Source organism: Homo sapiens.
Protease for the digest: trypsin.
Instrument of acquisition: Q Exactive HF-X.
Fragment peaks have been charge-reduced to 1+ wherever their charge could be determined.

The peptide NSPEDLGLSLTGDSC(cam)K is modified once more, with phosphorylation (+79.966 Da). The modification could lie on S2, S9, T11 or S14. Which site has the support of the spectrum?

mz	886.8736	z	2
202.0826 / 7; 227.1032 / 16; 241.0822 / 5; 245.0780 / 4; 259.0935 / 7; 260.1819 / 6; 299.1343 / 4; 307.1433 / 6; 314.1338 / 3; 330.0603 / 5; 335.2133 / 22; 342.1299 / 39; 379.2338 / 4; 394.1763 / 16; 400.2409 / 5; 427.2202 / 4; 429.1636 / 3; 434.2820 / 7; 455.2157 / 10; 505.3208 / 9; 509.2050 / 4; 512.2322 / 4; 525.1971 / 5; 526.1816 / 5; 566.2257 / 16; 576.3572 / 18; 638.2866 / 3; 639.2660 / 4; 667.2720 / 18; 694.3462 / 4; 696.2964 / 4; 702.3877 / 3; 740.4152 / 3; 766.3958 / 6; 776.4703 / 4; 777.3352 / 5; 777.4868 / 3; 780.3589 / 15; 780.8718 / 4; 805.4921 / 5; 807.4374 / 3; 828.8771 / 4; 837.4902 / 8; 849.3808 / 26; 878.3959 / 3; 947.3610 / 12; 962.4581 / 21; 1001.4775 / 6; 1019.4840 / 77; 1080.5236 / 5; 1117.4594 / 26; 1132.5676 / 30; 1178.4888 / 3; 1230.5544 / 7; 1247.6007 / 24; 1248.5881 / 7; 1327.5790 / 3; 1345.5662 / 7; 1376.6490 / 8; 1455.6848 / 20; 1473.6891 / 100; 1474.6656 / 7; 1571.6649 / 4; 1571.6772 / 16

Compatible with y6 at 667.2720 and y7 at 780.3589: S9. Not compatible: T11. The evidence from y3 at 394.1763, y5 at 566.2257 and y6 at 667.2720 fits S9 and not S14. With the modification on S9 there is a fit to y8 at 947.3610, y10 at 1117.4594 and y12 at 1345.5662; with it on S2 there is not. Modification site S9, peptide NSPEDLGLS(ph)LTGDSC(cam)K.

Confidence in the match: 0.99
Interpreted peaks:
202.0826	b2
227.1032	int(PE)
245.0780	int(ED)
299.1343	b3
307.1433	y2
314.1338	int(SPE)
342.1299	int(PED)
394.1763	y3
429.1636	int(SPED)
455.2157	int(PEDL)
509.2050	y4
512.2322	int(PEDLG)
525.1971	b5-H2O
526.1816	b5-NH3
566.2257	y5
638.2866	b6-H2O
639.2660	b6-NH3
667.2720	y6
777.3352	y14-H2O++
780.3589	y7
780.8718	y15-H3PO4++
849.3808	y8-H3PO4
947.3610	y8
962.4581	y9-H3PO4
1019.4840	y10-H3PO4
1117.4594	y10
1132.5676	y11-H3PO4
1230.5544	y11
1247.6007	y12-H3PO4
1327.5790	y12-H2O
1345.5662	y12
1376.6490	y13-H3PO4
1473.6891	y14-H3PO4
1571.6649	y14